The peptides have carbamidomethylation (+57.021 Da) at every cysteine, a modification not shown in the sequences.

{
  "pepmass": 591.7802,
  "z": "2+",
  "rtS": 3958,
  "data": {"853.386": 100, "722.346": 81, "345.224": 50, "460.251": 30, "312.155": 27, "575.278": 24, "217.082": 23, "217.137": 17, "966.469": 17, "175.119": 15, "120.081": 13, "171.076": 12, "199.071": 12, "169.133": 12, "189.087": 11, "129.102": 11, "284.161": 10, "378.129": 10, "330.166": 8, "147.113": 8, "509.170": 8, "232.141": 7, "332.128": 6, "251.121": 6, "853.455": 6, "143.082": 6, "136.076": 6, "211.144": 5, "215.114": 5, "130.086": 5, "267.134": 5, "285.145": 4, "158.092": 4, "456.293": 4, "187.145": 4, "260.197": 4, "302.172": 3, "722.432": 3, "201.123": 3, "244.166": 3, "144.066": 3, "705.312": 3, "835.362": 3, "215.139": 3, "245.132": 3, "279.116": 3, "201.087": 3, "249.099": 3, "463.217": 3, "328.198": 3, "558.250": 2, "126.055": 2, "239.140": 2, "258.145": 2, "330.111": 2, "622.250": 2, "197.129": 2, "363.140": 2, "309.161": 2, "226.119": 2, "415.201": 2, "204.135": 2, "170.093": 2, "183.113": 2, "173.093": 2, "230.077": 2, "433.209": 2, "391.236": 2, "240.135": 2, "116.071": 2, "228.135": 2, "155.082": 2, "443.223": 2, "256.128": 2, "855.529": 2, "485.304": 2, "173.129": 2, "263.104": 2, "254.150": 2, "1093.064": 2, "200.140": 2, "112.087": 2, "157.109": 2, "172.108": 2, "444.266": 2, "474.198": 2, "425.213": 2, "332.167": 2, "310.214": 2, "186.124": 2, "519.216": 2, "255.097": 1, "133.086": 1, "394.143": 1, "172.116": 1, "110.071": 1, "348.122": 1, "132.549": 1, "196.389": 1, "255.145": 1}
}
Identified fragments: 175.12 is y1, 232.14 is y2, 345.22 is y3, 460.25 is y4, 575.28 is y5, 722.35 is y6, 853.39 is y7, 966.47 is y8, 217.08 is b2, 330.17 is b3, 157.11 is y1-H2O, 158.09 is y1-NH3, 215.11 is y2-NH3, 328.20 is y3-NH3, 443.22 is y4-NH3, 558.25 is y5-NH3, 199.07 is b2-H2O, 312.16 is b3-H2O, 189.09 is a2, 302.17 is a3, 187.15 is internal TI-CO, 197.13 is internal TI-H2O, 215.14 is internal TI, 217.14 is internal IM-CO, 245.13 is internal IM, 251.12 is internal MF-CO, 263.10 is internal FD, 279.12 is internal MF, 378.13 is internal FDD, 394.14 is internal MFD, 509.17 is internal MFDD, 112.09 is Imm-R-NH3, 120.08 is Imm-F
Possible sequences:
1. N(deam)TIMFDDIGR (confidence 99%)
Modifications: deamidation on N1; Monoisotopic mass: 1181.5387 Da; Mass error: +6.1 ppm; Bond coverage: 8 of 9; Protein: Ubiquitin-like domain-containing CTD phosphatase 1 (UBLCP1, Q8WVY7); Taxon: Homo sapiens; Observed mass: 1181.546 Da; Order not fixed by the main ion series: N1-T2

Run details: The material is from Homo sapiens. Conditions of this sample: clinical group: histologically normal; time: adult; material: CD8+ T cells; extract: basic reversed-phase peptide fractionation; method: basic reversed-phase fractionation, LTQ Orbitrap Elite; fraction: 05. Digestion of the proteins employed trypsin. Fragmentation = HCD.